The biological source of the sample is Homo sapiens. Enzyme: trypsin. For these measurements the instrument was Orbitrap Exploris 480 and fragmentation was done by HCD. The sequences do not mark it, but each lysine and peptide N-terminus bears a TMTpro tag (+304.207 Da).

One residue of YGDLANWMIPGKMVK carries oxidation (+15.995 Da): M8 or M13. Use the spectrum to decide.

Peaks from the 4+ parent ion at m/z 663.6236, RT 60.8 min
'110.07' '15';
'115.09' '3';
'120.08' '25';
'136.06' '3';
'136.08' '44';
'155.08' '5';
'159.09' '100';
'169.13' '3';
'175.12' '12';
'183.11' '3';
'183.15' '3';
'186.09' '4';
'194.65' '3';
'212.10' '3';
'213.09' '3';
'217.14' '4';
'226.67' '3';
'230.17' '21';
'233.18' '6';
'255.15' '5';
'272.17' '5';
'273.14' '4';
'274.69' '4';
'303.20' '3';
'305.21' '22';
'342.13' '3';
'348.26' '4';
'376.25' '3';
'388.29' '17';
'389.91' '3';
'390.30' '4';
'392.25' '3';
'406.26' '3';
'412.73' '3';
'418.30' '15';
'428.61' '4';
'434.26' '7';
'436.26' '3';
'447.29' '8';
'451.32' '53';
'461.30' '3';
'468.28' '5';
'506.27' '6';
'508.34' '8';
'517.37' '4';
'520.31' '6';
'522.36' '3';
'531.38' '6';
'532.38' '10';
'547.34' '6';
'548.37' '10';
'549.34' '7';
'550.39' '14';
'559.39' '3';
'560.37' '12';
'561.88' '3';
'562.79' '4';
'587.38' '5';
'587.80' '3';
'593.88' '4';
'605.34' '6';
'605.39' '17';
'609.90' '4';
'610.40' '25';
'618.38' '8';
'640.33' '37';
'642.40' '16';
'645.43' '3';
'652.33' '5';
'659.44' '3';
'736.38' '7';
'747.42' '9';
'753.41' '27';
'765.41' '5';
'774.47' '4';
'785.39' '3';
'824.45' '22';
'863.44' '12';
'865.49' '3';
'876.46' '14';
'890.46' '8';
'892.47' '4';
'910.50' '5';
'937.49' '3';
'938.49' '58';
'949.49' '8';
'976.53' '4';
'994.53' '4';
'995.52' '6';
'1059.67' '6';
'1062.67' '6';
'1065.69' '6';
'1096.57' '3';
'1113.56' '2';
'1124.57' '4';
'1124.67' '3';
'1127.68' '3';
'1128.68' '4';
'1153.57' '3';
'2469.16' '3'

The site is M13, that is, YGDLANWMIPGKM[Oxidation]VK. Modification at M13 explains y6 3+ at 428.61, y5 2+ at 593.88 and y6 2+ at 642.40; modification at M8 does not.

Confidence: 99%
Peak annotations: {"136.08": "imm Y", "155.08": "int(PG)", "159.09": "imm W", "186.09": "int(AN)", "305.21": "whole tag", "428.61": "y6 3+", "451.32": "y1", "468.28": "b1", "550.39": "y2", "561.88": "y5-CH4SO 2+", "587.38": "int(PGK)", "593.88": "y5 2+", "610.40": "y6-CH4SO 2+", "640.33": "b3", "642.40": "y6 2+", "753.41": "b4", "824.45": "b5", "910.50": "a6", "938.49": "b6", "1096.57": "a7", "1124.57": "b7"}